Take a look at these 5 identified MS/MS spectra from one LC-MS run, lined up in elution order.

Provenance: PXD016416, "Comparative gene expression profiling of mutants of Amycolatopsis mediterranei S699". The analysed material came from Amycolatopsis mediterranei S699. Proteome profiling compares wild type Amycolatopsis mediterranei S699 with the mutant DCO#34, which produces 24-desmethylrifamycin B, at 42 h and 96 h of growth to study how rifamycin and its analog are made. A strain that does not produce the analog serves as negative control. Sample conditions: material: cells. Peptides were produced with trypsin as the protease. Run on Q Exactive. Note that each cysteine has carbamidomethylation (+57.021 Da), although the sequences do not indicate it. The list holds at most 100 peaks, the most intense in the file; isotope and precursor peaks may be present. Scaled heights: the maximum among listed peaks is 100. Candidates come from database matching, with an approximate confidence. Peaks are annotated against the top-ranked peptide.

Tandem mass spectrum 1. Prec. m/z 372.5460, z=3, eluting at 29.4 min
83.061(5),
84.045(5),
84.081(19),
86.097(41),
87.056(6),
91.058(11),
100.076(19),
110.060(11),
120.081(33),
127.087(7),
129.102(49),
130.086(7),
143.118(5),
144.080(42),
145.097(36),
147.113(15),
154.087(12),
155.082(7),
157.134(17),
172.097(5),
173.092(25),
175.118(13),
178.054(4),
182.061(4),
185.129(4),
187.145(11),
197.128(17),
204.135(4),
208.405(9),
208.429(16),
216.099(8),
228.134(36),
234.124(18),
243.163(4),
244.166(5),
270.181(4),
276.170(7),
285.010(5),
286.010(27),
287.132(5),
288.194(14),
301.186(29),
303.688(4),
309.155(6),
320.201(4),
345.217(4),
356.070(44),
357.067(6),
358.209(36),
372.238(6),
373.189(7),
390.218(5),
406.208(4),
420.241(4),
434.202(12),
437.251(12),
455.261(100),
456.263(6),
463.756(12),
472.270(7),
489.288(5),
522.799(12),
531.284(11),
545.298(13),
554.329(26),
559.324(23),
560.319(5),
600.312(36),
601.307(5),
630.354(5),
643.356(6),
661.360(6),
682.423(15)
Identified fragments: y5 at 455.261; y1-H2O at 129.102; y5^2 at 228.134; y4 at 358.209; a2 at 145.097; immonium F at 120.081; y3 at 301.186; y6 at 554.329; b2 at 173.092; immonium K-NH3 at 84.081; VP internal at 197.128; y1 at 147.113; y7 at 682.423; y9-NH3^2 at 463.756; y10^2 at 522.799; b4 at 434.202; TN internal at 216.099; y9^2 at 472.270; b2-H2O at 155.082; y1-NH3 at 130.086; FK internal at 276.170; PGPG internal at 309.155; immonium N at 87.056; b6-H2O at 643.356; b6 at 661.360; y5 13C at 456.263; b3 at 287.132; a4 at 406.208; y2 at 204.135
Sequence: ATNFKVPGPGK, 0.99

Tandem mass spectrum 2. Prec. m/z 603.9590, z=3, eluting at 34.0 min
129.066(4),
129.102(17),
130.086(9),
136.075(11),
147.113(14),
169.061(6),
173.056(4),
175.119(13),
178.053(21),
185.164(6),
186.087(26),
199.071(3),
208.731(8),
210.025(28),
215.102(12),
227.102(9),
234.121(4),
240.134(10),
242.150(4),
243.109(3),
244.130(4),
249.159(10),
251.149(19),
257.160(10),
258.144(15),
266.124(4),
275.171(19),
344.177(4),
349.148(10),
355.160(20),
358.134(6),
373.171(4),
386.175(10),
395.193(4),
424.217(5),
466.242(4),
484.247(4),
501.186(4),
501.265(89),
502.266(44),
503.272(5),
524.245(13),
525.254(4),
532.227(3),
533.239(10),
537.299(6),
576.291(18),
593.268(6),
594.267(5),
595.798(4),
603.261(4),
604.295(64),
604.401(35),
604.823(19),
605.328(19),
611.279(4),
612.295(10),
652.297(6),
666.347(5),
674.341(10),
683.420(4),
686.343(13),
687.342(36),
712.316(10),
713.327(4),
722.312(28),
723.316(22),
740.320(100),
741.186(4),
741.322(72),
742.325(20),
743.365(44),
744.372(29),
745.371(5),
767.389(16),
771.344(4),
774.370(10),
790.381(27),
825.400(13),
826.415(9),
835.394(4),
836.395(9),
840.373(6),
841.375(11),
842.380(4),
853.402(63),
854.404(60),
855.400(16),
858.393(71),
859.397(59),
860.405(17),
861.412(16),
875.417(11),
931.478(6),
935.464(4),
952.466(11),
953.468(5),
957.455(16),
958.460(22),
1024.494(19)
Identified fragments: b7 at 740.320; y4 at 501.265; b7 13C at 741.322; y8 at 858.393; b8 at 853.402; b8 13C at 854.404; y8 13C at 859.397; y4 13C at 502.266; y7 at 743.365; y7 13C at 744.372; b7-H2O at 722.312; GQ internal at 186.087; b7-H2O 13C at 723.316; QPE internal at 355.160; b7 13C2 at 742.325; b2 at 251.149; y2 at 275.171; y8 13C2 at 860.405; y1-H2O at 129.102; y8 13C3 at 861.412; b8 13C2 at 855.400; y9 at 957.455; y2-NH3 at 258.144; y1 at 147.113; y6 at 686.343; b5 at 524.245; VD internal at 215.102; b9 at 952.466; y2-H2O at 257.160; y5-NH3 at 612.295; PE internal at 227.102; y1-NH3 at 130.086; y8-H2O at 840.373; DGGQ internal at 358.134; b6-H2O at 593.268; y7 13C2 at 745.371; b9 13C at 953.468; y4 13C2 at 503.272; b8-H2O at 835.394; b5 13C at 525.254; b6 at 611.279; DG internal at 173.056; GGQ internal at 243.109
Sequence: LHGSESEIVDGGQPEQK, 0.99

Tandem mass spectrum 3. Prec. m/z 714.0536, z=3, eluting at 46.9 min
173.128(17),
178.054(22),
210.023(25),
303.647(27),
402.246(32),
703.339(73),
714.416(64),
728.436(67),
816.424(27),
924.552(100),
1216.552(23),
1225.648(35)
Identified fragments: y9 at 924.552; b6 at 703.339; y7 at 728.436; y12 at 1225.648; y4 at 402.246; b7 at 816.424
Sequence: HLPPEEIVGDEPVNLVGAVR, 0.90

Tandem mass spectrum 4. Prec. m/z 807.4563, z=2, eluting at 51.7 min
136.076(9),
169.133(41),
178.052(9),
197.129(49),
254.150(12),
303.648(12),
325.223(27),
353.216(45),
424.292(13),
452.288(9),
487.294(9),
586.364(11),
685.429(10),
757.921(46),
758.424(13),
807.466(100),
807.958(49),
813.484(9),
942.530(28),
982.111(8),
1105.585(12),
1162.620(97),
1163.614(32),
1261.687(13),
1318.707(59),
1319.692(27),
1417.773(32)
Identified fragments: y11 at 1162.620; y13 at 1318.707; b2 at 197.129; y15^2 at 757.921; b4 at 353.216; a2 at 169.133; y14 at 1417.773; y11 13C at 1163.614; y9 at 942.530; a4 at 325.223; y12 at 1261.687; y15^2 13C at 758.424; a5 at 424.292; y10 at 1105.585; PVG internal at 254.150; y6 at 586.364; y7 at 685.429; y8 at 813.484; y5 at 487.294; immonium Y at 136.076; b5 at 452.288
Sequence: VPVGVGYEQVVAALGR, 0.99

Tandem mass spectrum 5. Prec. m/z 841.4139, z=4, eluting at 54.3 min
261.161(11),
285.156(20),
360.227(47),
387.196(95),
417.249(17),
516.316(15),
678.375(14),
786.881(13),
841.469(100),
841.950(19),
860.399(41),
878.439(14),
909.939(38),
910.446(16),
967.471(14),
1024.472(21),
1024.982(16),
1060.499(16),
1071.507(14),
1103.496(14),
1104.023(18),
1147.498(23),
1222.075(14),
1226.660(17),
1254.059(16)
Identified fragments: y3 at 387.196; b3 at 360.227; y14^2 at 860.399; y15^2 at 909.939; y9 at 1147.498; y17^2 at 1024.472; GVQ internal at 285.156; FLGV internal at 417.249; b12-H2O at 1226.660; y15^2 13C at 910.446; y22^2 at 1254.059; y17^2 13C at 1024.982; y19-CH4SO^2 at 1071.507; y19^2 at 1103.496; y16^2 at 967.471; y13^2 at 786.881
Sequence: VIFLGVQVDDASANDVM[Oxidation]AQLLHLEHEDPDR, 0.90